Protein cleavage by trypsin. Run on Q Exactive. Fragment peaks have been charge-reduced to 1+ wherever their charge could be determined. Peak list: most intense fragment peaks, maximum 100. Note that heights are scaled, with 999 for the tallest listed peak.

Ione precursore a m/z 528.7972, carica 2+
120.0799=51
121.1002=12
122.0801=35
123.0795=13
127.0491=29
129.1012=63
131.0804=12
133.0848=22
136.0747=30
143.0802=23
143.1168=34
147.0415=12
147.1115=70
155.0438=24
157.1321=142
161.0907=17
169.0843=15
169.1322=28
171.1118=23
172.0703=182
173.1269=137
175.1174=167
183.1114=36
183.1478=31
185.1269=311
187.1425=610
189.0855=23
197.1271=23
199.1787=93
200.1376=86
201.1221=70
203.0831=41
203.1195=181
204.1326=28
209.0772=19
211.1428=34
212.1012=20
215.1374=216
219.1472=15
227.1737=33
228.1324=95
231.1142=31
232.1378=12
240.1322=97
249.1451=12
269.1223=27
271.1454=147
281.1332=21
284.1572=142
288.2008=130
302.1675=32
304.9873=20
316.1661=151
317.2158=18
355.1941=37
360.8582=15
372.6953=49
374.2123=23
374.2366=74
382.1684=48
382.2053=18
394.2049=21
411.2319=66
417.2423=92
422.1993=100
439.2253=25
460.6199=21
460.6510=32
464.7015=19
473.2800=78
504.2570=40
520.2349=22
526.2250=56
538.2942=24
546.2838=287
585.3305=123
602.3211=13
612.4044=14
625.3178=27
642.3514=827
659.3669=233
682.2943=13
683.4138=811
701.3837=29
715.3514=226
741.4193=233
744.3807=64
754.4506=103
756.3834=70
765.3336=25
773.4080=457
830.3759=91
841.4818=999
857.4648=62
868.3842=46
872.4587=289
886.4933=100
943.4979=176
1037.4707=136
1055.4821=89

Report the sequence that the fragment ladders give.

The 2+ precursor at m/z 528.7972 corresponds to a neutral mass of 1055.580 Da.

y ladder, starting at 19.018 for water plus a proton, read from the C-terminus:
y1 147.1115: +128.0937 = K
y2 204.1326: +57.0211 = G
y3 317.2158: +113.0832 = L/I
y4 374.2366: +57.0208 = G
y6 585.3305: +211.0939 = a gap consistent with N + P
y7 642.3514: +57.0209 = G
y8 741.4193: +99.0679 = V
y9 872.4587: +131.0394 = M
y10 943.4979: +71.0392 = A
End of the y ladder to MH+: 113.09 = L/I

b ions: N-terminus first, starting mass one proton (1.007):
b2 185.1269: +184.1196 = a gap consistent with A + L/I
b3 316.1661: +131.0392 = M

Result: LAMVG<gap 211.0939>GLGK, incomplete where a mass is shown. Each L may be isoleucine.

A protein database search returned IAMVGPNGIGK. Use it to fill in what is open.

The gap of 211.0939 is PN, calculated 211.096.
Total: 1055.580 Da calculated, 1055.580 Da from the precursor.

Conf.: very high, 99%
Fragment matches: y1 147.1115, y2 204.1326, y3 317.2158, y4 374.2366, y6 585.3305, y7 642.3514, y8 741.4193, y9 872.4587, y10 943.4979, b2 185.1269, b3 316.1661, y1-H2O 129.1012, a2 157.1321, internal-GIG 228.1324, internal-GPN 269.1223, internal-PNGI 382.2053, internal-PNGIG 439.2253